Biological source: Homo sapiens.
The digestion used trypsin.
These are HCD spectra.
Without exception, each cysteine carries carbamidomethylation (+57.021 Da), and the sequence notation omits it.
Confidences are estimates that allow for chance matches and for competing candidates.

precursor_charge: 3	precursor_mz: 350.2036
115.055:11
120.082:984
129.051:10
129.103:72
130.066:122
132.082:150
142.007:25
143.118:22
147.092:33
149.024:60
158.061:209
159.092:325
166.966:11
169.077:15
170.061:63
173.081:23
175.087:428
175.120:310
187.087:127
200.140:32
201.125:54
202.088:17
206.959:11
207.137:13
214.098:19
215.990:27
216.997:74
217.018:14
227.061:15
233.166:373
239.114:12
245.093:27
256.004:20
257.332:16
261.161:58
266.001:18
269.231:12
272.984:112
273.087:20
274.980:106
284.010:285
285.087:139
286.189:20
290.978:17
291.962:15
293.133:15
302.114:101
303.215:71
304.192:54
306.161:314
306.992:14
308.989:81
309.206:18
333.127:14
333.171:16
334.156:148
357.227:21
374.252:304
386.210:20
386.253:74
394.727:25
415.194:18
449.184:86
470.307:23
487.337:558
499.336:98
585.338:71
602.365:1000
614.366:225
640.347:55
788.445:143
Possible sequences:
- LFWDIAKR [99%]
Chemical formula: C51H77N13O11
Monoisotopic mass: 1047.5866 Da
Mass error: +2.3 ppm
Explained intensity: 62%
Backbone bonds with an ion: 6 of 7
Residues whose order the peaks leave open: L1-F2
Annotated peaks: y1+ = 175.12 | y2+ = 303.22 | y3+ = 374.25 | y4+ = 487.34 | y5+ = 602.37 | y6+ = 788.45 | y6++ = 394.73 | b2+ = 261.16 | y2-NH3+ = 286.19 | y3-NH3+ = 357.23 | y4-NH3+ = 470.31 | y5-NH3+ = 585.34 | y6-NH3++ = 386.21 | a2+ = 233.17 | int. AK = 200.14 | int. WD = 302.11 | int. FW-CO = 306.16 | int. FW = 334.16 | int. FWD = 449.18 | immonium F = 120.08 | immonium W = 159.09